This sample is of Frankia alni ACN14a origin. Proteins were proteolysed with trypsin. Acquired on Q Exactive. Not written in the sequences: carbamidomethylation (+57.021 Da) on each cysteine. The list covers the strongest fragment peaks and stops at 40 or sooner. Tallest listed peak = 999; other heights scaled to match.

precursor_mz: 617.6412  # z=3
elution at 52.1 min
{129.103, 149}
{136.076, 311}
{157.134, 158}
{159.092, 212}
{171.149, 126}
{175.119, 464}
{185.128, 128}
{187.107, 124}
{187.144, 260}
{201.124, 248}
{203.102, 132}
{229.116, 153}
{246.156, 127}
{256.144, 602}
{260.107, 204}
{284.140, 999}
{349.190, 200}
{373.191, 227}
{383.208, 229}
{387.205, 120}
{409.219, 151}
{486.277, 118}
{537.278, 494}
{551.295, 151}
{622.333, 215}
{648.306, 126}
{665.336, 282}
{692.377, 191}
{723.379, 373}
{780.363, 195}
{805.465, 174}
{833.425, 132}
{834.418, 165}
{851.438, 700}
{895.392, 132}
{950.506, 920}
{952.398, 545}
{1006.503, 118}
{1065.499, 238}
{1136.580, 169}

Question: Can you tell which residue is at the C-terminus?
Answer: It is arginine (R).

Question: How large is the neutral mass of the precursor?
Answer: 1849.902 Da. Working: subtract the proton mass 1.00728 from the m/z, then multiply by 3.

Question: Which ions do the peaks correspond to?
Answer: 537.278 -> y5, 175.119 -> y1, 136.076 -> Y immonium, 665.336 -> y6, 1065.499 -> y10, 373.191 -> b3, 260.107 -> b2, 780.363 -> y7, 409.219 -> y3, 895.392 -> y8, 246.156 -> y2, 648.306 -> y6-NH3, 387.205 -> internal CLL, 486.277 -> b4

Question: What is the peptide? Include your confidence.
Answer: VCLLQTALGDDQGAYAR (99%)

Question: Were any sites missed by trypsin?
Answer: There are none.

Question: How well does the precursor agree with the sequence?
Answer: Compared with the calculated m/z (617.6404), the error amounts to +1.4 ppm.